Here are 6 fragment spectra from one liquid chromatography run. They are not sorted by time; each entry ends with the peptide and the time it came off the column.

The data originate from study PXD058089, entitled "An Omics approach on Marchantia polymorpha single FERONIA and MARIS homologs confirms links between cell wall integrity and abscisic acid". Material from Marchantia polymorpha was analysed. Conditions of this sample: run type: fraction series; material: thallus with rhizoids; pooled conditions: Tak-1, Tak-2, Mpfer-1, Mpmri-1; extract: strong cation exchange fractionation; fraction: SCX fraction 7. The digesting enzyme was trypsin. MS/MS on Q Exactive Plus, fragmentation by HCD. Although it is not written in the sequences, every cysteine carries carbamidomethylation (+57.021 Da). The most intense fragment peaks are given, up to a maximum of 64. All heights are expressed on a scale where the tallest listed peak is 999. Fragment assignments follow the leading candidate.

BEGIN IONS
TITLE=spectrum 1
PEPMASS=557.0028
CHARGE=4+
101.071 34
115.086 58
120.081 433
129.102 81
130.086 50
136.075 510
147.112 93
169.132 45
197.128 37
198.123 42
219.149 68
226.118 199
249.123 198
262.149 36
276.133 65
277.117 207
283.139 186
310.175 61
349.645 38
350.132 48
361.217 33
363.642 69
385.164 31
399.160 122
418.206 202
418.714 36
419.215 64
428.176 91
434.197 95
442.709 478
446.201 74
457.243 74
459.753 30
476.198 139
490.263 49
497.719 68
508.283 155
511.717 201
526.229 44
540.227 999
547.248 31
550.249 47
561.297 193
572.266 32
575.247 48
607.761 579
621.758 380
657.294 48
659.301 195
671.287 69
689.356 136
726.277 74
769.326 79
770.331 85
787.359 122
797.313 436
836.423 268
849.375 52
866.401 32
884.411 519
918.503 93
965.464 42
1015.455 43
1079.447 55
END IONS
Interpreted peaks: 147.112: y(1) +K | 310.175: y(2) +Y | 457.243: y(3) +F | 572.266: y(4) +D | 659.301: y(5) +S | 787.359: y(6) +Q | 884.411: y(7) +P | 442.709: y(7)(2+) | 726.277: b(6) | 363.642: b(6)(2+) | 797.313: b(7) +A | 399.160: b(7)(2+) | 476.198: b(9)(2+) +PG | 511.717: b(10)(2+) +A | 1079.447: b(11) +G | 540.227: b(11)(2+) | 621.758: b(12)(2+) +Y | 671.287: b(13)(2+) +V | 129.102: y(1)-H2O | 130.086: y(1)-NH3 | 770.331: y(6)-NH3 | 866.401: y(7)-H2O | 434.197: y(7)-NH3(2+) | 965.464: y(8)-H2O | 169.132: internal VP-CO | 197.128: internal VP | 198.123: internal PQ-CO | 226.118: internal PQ | 283.139: internal PGAG | 350.132: internal SDF | 428.176: internal PQSD | 446.201: internal PGAGY | 575.247: internal PQSDF | 101.071: imm(Q) | 120.081: imm(F) | 136.075: imm(Y)
Interpretation: DDRDSHAPGAGYVPQSDFYK
ID confidence: 99%
Probable co-eluting peptide: FEFQAEVSR/2 at m/z 556.77, with 262.149: y(2) | 277.117: b(2) | 361.217: y(3) | 490.263: y(4) | 561.297: y(5) | 689.356: y(6) | 836.423: y(7)
Eluted at 61.7 min

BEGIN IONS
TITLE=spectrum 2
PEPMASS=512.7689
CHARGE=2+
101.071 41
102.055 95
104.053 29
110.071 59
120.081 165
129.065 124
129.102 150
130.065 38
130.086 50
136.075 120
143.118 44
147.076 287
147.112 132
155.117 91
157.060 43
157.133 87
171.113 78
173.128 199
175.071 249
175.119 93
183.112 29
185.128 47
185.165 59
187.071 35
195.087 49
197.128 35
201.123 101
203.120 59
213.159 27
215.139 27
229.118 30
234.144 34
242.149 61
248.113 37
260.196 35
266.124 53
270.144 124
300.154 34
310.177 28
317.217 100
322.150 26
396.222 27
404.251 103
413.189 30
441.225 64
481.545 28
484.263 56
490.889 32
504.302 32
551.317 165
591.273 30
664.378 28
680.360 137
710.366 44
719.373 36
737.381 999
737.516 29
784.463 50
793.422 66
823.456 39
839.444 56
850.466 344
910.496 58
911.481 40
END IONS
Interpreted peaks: 147.112: y(1) +K | 260.196: y(2) +L | 317.217: y(3) +G | 404.251: y(4) +S | 551.317: y(5) +F | 680.360: y(6) +E | 737.381: y(7) +G | 850.466: y(8) +L | 175.071: b(2) +SS | 129.102: y(1)-H2O | 130.086: y(1)-NH3 | 719.373: y(7)-H2O | 157.060: b(2)-H2O | 270.144: b(3)-H2O | 147.076: a(2) | 143.118: internal LG-CO | 171.113: internal LG | 173.128: internal SL-CO | 183.112: internal SL-H2O | 187.071: internal GE | 201.123: internal SL | 300.154: internal LGE | 102.055: imm(E) | 120.081: imm(F)
Interpretation: SSLGEFSGLK
ID confidence: 99%
Eluted at 61.6 min

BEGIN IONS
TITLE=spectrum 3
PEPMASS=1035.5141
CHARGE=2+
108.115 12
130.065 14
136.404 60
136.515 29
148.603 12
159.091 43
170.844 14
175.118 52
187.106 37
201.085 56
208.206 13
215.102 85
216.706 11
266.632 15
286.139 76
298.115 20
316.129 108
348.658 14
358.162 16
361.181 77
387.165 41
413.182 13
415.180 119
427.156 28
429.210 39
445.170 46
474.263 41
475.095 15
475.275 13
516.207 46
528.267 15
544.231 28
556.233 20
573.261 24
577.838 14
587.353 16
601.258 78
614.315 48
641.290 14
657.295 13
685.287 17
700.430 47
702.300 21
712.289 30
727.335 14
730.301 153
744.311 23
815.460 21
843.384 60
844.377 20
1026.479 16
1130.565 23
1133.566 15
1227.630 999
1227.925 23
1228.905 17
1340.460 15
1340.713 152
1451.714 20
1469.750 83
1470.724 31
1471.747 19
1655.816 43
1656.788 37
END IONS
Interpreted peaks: 175.118: y(1) +R | 361.181: y(3) +GE | 474.263: y(4) +I | 587.353: y(5) +I | 700.430: y(6) +I | 815.460: y(7) +D | 1130.565: y(9) +WE | 1227.630: y(10) +P | 614.315: y(10)(2+) | 1340.713: y(11) +I | 1469.750: y(12) +E | 1655.816: y(13) +W | 215.102: b(2) +DV | 286.139: b(3) +A | 415.180: b(4) +E | 601.258: b(5) +W | 730.301: b(6) +E | 843.384: b(7) +I | 712.289: b(6)-H2O | 187.106: a(2) | 573.261: a(5) | 201.085: internal AE | 298.115: internal EW-H2O | 316.129: internal EW | 387.165: internal AEW | 413.182: internal PWE | 427.156: internal EWE-H2O | 429.210: internal WEI | 445.170: internal EWE | 516.207: internal AEWE | 641.290: internal PWEDI | 159.091: imm(W)
Interpretation: DVAEWEIPWEDIIIGER
ID confidence: 99%
Eluted at 99.2 min

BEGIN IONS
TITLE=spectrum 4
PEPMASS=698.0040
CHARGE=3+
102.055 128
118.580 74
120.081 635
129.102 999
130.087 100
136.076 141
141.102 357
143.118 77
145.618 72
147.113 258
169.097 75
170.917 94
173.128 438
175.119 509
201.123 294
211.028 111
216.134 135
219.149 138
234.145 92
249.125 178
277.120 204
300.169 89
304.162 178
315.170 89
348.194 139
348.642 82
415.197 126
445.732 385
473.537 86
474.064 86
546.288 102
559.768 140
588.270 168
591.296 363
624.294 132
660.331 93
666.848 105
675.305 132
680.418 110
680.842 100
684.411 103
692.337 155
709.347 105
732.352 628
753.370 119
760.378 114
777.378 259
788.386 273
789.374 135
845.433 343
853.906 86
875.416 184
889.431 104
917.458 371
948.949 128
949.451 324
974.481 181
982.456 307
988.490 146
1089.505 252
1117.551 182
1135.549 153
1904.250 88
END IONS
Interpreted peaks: 175.119: y(1) +R | 304.162: y(2) +E | 546.288: y(4) +LE | 732.352: y(6) +GE | 845.433: y(7) +L | 974.481: y(8) +E | 1089.505: y(9) +D | 853.906: y(15)(2+) | 889.431: y(16)(2+) +A | 982.456: y(18)(2+) +GE | 315.170: b(3) +KGE | 588.270: b(6) +ASD | 675.305: b(7) +S | 788.386: b(8) +I | 875.416: b(9) +S | 559.768: b(11)(2+) +KD | 624.294: b(12)(2+) +E | 680.842: b(13)(2+) +L | 709.347: b(14)(2+) +G | 415.197: y(3)-H2O | 169.097: b(2)-NH3 | 692.337: prec-NH3(3+) | 102.055: imm(E)
Interpretation: KGEASDSISKDELGELEER
ID confidence: 99%
Eluted at 56.6 min

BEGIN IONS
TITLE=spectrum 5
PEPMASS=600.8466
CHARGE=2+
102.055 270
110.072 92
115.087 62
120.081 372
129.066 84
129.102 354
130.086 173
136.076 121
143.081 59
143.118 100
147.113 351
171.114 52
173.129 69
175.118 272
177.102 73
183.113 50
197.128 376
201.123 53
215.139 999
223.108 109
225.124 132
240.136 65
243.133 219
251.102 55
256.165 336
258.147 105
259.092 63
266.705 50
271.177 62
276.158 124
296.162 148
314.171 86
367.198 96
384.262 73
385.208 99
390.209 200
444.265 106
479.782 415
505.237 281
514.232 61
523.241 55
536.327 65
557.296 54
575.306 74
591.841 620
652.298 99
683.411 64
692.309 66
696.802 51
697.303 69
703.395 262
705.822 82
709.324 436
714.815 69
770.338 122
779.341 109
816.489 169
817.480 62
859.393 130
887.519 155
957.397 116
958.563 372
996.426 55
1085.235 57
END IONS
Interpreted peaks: 147.113: y(1) +K | 276.158: y(2) +E | 575.306: y(5) +EAV | 703.395: y(6) +K | 816.489: y(7) +L | 887.519: y(8) +A | 444.265: y(8)(2+) | 958.563: y(9) +A | 479.782: y(9)(2+) | 536.327: y(10)(2+) +I | 243.133: b(2) +EI | 314.171: b(3) +A | 385.208: b(4) +A | 129.102: y(1)-H2O | 130.086: y(1)-NH3 | 258.147: y(2)-H2O | 557.296: y(5)-H2O | 225.124: b(2)-H2O | 296.162: b(3)-H2O | 367.198: b(4)-H2O | 102.055: a(1) | 215.139: a(2) | 591.841: prec-H2O(2+) | 115.087: internal AA-CO | 143.081: internal AA | 143.118: internal AV-CO | 171.114: internal AV | 256.165: internal IAA | 384.262: internal AALK
Interpretation: EIAALKEAVEK
ID confidence: 99%
Eluted at 46.5 min

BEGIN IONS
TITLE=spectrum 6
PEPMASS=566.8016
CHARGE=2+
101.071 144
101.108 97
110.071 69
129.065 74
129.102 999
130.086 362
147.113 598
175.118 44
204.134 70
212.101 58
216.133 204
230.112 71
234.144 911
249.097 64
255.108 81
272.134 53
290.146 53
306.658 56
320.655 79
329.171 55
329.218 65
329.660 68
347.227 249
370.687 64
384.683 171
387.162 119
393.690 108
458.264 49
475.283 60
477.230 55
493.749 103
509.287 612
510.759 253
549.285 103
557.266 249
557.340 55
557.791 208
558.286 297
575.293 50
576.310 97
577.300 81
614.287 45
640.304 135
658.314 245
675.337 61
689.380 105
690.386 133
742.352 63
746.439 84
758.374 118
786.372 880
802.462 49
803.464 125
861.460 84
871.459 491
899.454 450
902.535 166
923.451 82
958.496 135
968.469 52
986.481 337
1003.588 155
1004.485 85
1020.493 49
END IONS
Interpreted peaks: 147.113: y(1) +K | 234.144: y(2) +S | 347.227: y(3) +L | 475.283: y(4) +Q | 746.439: y(7) +GLT | 861.460: y(8) +D | 509.287: y(9)(2+) +R | 272.134: b(2) +DR | 387.162: b(3) +D | 557.266: b(5) +GL | 658.314: b(6) +T | 329.660: b(6)(2+) | 786.372: b(7) +Q | 393.690: b(7)(2+) | 899.454: b(8) +L | 986.481: b(9) +S | 493.749: b(9)(2+) | 129.102: y(1)-H2O | 130.086: y(1)-NH3 | 216.133: y(2)-H2O | 329.218: y(3)-H2O | 458.264: y(4)-NH3 | 255.108: b(2)-NH3 | 640.304: b(6)-H2O | 320.655: b(6)-H2O(2+) | 384.683: b(7)-H2O(2+) | 968.469: b(9)-H2O | 758.374: a(7) | 871.459: a(8) | 958.496: a(9) | 557.791: prec-H2O(2+) | 558.286: prec-NH3(2+) | 212.101: internal TQ-H2O | 230.112: internal TQ | 101.071: imm(Q) | 101.108: imm(K)
Interpretation: DRDGLTQLSK
ID confidence: 99%
Eluted at 30.6 min